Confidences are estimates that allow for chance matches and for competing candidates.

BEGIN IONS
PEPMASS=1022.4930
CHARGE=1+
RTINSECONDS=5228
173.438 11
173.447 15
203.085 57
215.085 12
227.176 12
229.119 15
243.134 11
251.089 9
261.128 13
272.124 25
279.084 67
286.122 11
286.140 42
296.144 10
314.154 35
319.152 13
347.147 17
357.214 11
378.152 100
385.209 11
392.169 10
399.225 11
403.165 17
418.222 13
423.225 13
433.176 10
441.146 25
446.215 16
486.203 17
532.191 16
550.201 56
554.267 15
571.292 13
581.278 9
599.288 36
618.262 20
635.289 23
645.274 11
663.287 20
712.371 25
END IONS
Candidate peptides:
  MM(ox)VGDLLEV - 70%
  M(ox)MVGDLLEV - 25%
Protein match: Lysine-specific demethylase 5A (KDM5A, P29375) | Residues: 1449-1457 | Protein's organism: Homo sapiens | Measured neutral mass: 1021.486 Da
Peak identities, assuming the first:
215.085 → b2-CH4SO+
229.119 → y2-H2O+
251.089 → a2+
272.124 → int VGD
279.084 → b2+
286.140 → int GDL
314.154 → b3-CH4SO+
378.152 → b3+
385.209 → int VGDL
399.225 → int GDLL
486.203 → b5-CH4SO+
532.191 → b5-H2O+
550.201 → b5+
599.288 → b6-CH4SO+
635.289 → a6+
645.274 → b6-H2O+
663.287 → b6+
712.371 → b7-CH4SO+

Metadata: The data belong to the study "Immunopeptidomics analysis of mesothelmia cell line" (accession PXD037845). Sample species: Homo sapiens. Data were acquired on peptides that had not been treated with a protease. Analysis was carried out on Orbitrap Fusion.